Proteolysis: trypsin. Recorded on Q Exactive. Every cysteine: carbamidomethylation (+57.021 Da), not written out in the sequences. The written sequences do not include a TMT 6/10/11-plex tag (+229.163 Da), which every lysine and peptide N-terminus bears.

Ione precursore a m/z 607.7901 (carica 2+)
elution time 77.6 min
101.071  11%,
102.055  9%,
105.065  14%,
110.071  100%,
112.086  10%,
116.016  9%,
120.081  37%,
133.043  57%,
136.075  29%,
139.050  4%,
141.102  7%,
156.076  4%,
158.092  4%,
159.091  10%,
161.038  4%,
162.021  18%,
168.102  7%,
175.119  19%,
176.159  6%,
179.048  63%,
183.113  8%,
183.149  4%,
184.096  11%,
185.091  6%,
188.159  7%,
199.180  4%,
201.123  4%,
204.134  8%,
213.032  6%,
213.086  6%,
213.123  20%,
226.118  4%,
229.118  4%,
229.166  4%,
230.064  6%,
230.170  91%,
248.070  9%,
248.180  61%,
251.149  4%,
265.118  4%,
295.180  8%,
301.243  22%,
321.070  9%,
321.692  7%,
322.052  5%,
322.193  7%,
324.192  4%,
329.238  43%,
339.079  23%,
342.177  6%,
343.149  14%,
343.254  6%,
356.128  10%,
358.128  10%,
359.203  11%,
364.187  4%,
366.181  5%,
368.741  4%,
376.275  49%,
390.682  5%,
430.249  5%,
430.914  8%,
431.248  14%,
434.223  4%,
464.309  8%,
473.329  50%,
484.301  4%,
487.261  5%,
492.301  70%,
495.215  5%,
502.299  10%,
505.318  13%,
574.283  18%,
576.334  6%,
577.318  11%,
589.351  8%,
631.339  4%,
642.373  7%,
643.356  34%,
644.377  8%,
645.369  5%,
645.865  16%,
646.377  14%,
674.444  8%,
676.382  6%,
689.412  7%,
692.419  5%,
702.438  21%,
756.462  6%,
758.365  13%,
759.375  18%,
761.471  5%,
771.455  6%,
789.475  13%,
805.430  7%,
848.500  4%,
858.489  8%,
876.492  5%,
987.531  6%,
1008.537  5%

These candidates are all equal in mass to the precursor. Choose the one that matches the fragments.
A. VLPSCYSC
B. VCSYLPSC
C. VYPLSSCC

Pick C, VYPLSSCC.

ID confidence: 0.99
Assignments:
mz,ion
133.043,Imm-C(cam)
136.075,Imm-Y
161.038,y(1)-H2O
179.048,y(1)
230.170,cleaved tag
301.243,a(1)
321.070,y(2)-H2O
329.238,b(1)
339.079,y(2)
464.309,a(2)
492.301,b(2)
589.351,b(3)
674.444,a(4)
702.438,b(4)
761.471,a(5)
771.455,b(5)-H2O
789.475,b(5)
858.489,b(6)-H2O